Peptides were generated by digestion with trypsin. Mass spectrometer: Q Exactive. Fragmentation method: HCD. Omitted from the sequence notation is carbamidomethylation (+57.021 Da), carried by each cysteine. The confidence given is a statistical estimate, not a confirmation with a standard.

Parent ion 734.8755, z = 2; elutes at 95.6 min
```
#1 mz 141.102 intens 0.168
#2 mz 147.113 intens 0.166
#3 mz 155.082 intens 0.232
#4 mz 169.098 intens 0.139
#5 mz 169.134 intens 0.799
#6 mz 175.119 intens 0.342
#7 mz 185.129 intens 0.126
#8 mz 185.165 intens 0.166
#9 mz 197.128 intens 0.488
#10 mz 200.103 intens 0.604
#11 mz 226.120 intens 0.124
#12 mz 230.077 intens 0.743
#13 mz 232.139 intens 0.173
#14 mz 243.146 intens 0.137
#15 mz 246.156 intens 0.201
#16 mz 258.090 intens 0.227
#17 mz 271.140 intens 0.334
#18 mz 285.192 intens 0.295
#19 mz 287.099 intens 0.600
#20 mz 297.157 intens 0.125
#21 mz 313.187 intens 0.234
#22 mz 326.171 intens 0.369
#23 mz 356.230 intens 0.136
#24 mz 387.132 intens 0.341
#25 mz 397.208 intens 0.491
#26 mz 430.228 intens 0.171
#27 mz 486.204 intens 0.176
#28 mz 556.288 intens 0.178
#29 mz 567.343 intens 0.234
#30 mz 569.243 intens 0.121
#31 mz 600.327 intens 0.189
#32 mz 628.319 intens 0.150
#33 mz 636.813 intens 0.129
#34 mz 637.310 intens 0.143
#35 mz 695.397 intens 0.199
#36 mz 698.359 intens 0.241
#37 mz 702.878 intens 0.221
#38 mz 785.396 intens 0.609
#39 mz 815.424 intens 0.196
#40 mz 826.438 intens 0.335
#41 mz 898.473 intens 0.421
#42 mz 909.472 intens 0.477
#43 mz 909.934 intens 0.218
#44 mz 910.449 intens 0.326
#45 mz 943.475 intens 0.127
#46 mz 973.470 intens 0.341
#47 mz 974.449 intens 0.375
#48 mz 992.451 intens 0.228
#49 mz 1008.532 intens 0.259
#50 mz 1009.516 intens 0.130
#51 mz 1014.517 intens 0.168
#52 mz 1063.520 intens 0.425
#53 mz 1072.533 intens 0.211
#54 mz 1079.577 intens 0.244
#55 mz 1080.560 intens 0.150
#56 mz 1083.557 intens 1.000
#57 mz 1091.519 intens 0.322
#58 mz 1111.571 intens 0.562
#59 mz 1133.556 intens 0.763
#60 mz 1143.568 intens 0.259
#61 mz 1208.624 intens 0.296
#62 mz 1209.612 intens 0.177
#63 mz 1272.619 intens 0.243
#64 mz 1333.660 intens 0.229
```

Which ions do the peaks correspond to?
169.134 = a2 | 397.208 = b4 | 197.128 = b2 | 909.472 = y8-CH4SO | 326.171 = b3 | 175.119 = y1 | 973.470 = y8 | 826.438 = y7 | 1208.624 = y11-CH4SO | 1143.568 = y10 | 1079.577 = y10-CH4SO | 1272.619 = y11 | 702.878 = precursor-CH4SO++ | 1072.533 = y9 | 246.156 = y2 | 695.397 = y6 | 637.310 = y11++ isotope | 636.813 = y11++

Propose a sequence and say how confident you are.
PVEAVM(+15.99)MQHAIAR
Confidence: 0.95

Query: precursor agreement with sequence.
Calculated m/z 734.8736 implies an error of +2.6 ppm.

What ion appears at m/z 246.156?
m/z 246.156 = y2; the last 2 residues (AR), charge 1+.

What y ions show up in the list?
y1, y2, y6, y7, y8, y9, y10 and y11.

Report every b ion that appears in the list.
b2, b3 and b4.